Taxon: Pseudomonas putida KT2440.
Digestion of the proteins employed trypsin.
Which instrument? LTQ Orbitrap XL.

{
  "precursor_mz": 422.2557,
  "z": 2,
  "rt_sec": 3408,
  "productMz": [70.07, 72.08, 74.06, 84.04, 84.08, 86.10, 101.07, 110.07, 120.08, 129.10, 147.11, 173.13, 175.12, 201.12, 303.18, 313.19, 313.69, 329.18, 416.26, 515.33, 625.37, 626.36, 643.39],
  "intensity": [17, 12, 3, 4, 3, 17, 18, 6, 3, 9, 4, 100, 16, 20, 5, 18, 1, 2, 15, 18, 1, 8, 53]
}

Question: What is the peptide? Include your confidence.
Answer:
#1 TVQVLQR, 99%

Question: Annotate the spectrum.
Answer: imm. V = 72.08 | a1 = 74.06 | imm. Q-17 = 84.04 | imm. L/I = 86.10 | imm. Q = 101.07 | a2 = 173.13 | y1 = 175.12 | b2 = 201.12 | y2 = 303.18 | b3 = 329.18 | y3 = 416.26 | y4 = 515.33 | y5-17 = 626.36 | y5 = 643.39

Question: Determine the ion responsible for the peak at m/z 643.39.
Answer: m/z 643.39 is assigned as y5, that is, the last 5 residues (QVLQR), charge 1+.

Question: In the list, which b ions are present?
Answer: b2 and b3.